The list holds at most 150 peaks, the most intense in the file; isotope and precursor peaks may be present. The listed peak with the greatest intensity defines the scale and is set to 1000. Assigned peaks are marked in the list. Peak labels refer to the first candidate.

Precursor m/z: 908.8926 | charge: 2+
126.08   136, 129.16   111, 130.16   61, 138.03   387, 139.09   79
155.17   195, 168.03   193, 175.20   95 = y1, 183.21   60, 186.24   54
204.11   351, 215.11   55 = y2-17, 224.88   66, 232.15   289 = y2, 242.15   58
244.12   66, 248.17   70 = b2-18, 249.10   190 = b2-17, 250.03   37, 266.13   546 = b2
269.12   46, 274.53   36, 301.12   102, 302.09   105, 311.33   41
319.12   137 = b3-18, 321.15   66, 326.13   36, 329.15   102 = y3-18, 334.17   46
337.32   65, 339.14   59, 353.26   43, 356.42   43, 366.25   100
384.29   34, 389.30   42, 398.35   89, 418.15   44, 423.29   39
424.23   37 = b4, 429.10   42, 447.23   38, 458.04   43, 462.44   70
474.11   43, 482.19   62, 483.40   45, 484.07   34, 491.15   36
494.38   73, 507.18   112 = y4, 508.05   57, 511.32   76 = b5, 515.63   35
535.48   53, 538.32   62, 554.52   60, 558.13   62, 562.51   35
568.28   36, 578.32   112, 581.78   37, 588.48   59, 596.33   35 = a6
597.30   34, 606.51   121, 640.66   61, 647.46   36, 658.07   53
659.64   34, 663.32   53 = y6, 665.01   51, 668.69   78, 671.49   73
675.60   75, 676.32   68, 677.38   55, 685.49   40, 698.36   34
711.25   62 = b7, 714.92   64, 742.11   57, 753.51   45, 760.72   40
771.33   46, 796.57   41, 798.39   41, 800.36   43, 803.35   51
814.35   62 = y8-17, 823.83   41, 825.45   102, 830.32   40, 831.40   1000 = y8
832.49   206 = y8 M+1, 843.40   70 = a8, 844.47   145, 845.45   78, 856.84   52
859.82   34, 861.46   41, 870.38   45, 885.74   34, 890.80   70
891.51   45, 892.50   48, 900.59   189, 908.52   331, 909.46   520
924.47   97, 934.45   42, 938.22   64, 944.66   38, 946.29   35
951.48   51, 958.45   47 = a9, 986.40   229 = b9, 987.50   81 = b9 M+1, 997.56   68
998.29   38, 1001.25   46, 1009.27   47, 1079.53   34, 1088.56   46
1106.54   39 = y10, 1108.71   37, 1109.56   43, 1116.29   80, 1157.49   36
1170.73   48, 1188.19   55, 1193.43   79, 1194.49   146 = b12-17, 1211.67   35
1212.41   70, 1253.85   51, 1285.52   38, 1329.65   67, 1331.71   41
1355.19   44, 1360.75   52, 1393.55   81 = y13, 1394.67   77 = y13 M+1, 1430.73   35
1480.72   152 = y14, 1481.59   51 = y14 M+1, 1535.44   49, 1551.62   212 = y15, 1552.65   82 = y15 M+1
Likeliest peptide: HQASSLSC(+57.02)DPAGVC(+57.02)DGR - 99%
Theoretical neutral mass: 1815.7628 Da; Intensity explained: 34%; Bonds covered: 10 of 16; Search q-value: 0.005; Observed mass: 1815.771 Da; Termini: one end was not made by the enzyme

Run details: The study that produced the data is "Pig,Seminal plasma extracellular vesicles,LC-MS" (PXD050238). The sample originates from Sus scrofa domesticus. The sample: strain: Yorkshire; material: seminal plasma extracellular vesicles; extract: ultracentrifugation-isolated vesicles, urea lysis, FASP trypsin digest. Enzymatic digestion was performed using trypsin. How were the spectra acquired? On Orbitrap Fusion, using HCD. Low-resolution MS/MS; allow 0.5 m/z on fragment masses.